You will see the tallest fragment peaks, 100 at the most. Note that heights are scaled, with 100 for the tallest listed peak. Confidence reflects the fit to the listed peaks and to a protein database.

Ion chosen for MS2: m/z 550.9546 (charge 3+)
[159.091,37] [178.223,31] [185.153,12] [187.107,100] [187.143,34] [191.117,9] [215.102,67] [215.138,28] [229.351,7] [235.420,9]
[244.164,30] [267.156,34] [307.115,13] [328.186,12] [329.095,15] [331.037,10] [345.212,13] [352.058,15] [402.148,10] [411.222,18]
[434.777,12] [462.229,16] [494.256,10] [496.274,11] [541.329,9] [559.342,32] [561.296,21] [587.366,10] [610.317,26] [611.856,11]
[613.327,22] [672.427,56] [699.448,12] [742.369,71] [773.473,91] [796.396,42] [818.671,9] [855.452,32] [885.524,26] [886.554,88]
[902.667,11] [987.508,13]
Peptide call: AFAFQVPDTLVDTAR - 0.60
Observed mass: 1649.842 Da
Peaks accounted for:
191.117  a2
462.229  y4
494.256  y9++
561.296  y5
987.508  y9
Looks chimeric with: DVLTITLTPK (2+), giving b2 215.102, y2 244.164, b3 328.186, y3 345.212, y5 559.342, y6 672.427, y7 773.473

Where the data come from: Sample species: Mycolicibacterium smegmatis. Anti-FLAG M2 resin immunoprecipitation from lysates, elution with 3x FLAG peptide, tryptic digestion; nanoLC on Acclaim PepMap100 50 cm column coupled to Orbitrap Fusion Lumos, label-free. Sample details: material: cells; genotype: ApeB-FLAG; treatment: anhydrotetracycline induction; dose: 10 ng/mL anhydrotetracycline; time: stationary phase (24 h); medium: Middlebrook 7H9 with 0.2% glycerol and 0.05% Tween 80; extract: anti-FLAG immunoprecipitation eluate. Protease used: trypsin. Instrument: Orbitrap Fusion Lumos (fragmentation by HCD).